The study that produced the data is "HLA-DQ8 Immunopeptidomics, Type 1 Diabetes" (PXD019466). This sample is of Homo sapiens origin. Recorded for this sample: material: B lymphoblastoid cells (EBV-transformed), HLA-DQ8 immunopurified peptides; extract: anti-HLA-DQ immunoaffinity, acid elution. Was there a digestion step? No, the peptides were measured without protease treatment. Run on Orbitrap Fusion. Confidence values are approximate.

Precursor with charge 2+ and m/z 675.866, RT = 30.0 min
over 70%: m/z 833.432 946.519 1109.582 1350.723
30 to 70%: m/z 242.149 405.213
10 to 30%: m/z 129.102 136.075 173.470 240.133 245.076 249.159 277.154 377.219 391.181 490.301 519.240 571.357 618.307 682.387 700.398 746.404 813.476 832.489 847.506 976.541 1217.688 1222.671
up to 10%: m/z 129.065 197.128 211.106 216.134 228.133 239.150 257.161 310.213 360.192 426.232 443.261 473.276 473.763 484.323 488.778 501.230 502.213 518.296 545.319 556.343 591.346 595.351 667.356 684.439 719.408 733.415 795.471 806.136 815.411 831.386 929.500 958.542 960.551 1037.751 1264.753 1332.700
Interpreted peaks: 391.18 = y3, 519.24 = y4, 618.31 = y5, 746.40 = y6, 833.43 = y7, 946.52 = y8, 473.76 = y8++, 1109.58 = y9, 1222.67 = y10, 129.07 = b2, 242.15 = b3, 405.21 = b4, 518.30 = b5, 832.49 = b8, 960.55 = b9, 1217.69 = b11, 245.08 = y2-H2O, 501.23 = y4-H2O, 502.21 = y4-NH3, 929.50 = y8-NH3, 377.22 = a4, 490.30 = a5, 667.36 = prec-NH3++, 1350.72 = prec, 216.13 = internal SK, 228.13 = internal VQ, 249.16 = internal LY-CO, 257.16 = internal QK, 277.15 = internal LY, 443.26 = internal SKVQ, 484.32 = internal KVQK, 136.08 = immonium Y
Candidate sequences: {"GALYISKVQKED": "high"}
Modifications: none | Theoretical neutral mass: 1349.7191 Da | Intensity explained: 76% | Cleavages seen: 9 of 11 | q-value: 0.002 | Protein match: CD48 antigen (CD48, P09326) | Taxon: Homo sapiens